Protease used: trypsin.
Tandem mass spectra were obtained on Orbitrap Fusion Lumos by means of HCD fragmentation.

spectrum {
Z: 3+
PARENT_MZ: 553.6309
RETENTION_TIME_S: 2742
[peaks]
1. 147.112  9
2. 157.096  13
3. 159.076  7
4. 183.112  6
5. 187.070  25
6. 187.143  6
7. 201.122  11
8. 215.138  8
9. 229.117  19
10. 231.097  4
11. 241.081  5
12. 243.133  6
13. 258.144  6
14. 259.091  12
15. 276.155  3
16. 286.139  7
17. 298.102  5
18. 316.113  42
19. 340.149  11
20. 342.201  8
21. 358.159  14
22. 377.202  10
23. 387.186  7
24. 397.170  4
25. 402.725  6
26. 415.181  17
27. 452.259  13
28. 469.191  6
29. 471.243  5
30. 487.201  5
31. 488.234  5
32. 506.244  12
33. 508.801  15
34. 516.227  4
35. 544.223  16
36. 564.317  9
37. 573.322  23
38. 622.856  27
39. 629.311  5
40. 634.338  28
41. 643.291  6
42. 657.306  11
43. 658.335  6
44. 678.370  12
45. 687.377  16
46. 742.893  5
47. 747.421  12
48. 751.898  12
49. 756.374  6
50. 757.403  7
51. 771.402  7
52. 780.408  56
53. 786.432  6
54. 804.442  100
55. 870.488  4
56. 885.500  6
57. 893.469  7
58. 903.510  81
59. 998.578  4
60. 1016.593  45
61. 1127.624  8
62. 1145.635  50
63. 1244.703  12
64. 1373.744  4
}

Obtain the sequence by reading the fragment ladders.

With a charge of 3+, the precursor at m/z 553.6309 amounts to 1657.871 Da as a neutral molecule.

The y ladder begins at 19.018 (water plus a proton) and is read from the C-terminus:
y1 147.112: +128.094 = K
y2 276.155: +129.043 = a gap consistent with E
y3 377.202: +101.047 = T
y4 506.244: +129.042 = E
y5 634.338: +128.094 = K
y6 747.421: +113.083 = L/I
y7 804.442: +57.021 = G
y8 903.510: +99.068 = V
y9 1016.593: +113.083 = L/I
y10 1145.635: +129.042 = E
y11 1244.703: +99.068 = V
y12 1373.744: +129.041 = E
From: last y ion; to: whole peptide (MH+); difference: 285.13 = a gap (could be E + R, or V + W, in either order)

b ions in order from the N-terminus, measured from a proton (1.007):
b(n) 157.096: +156.089 = a gap (could be R, or G + V, in either order)
b(n) 286.139: +129.043 = E
b(n) 415.181: +129.042 = E
b(n) 643.291: +228.110 = a gap (could be D + L/I, or E + V, or M + P, in either order)
b(n) 756.374: +113.083 = L/I

From these steps alone: [156.089 Da]EEVELVGLKET[129.043 Da]K. Leu and Ile weigh the same, so both are written L.

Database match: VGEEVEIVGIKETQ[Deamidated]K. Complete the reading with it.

156.089 Da is VG, whose residues add up to 156.090.
129.043 Da is Q[Deamidated], whose residues add up to 129.043.
Total: 1657.877 Da calculated, 1657.871 Da from the precursor.

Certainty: 99%
Assigned peaks:
ion	m/z
y1	147.112
b2	157.096
internal GE-CO	159.076
internal GE	187.070
internal EV-CO	201.122
internal EI-CO	215.138
internal EV	229.117
internal ET	231.097
internal EE-H2O	241.081
internal EI	243.133
a3	258.144
internal EE	259.091
y2	276.155
b3	286.139
internal GEE-H2O	298.102
internal GEE	316.113
internal EEV-H2O	340.149
internal VEI	342.201
internal EEV	358.159
y3	377.202
a4	387.186
b4-H2O	397.170
y7 2+	402.725
b4	415.181
y8 2+	452.259
internal EVEI	471.243
internal EEVE	487.201
y4-H2O	488.234
y4	506.244
y9 2+	508.801
y10-H2O 2+	564.317
y10 2+	573.322
y11 2+	622.856
y5	634.338
b6	643.291
y12-H2O 2+	678.370
y12 2+	687.377
y13-H2O 2+	742.893
y6	747.421
y13 2+	751.898
b7	756.374
y14-H2O 2+	771.402
y14 2+	780.408
y7-H2O	786.432
y7	804.442
y8-H2O	885.500
y8	903.510
y9-H2O	998.578
y9	1016.593
y10-H2O	1127.624
y10	1145.635
y11	1244.703
y12	1373.744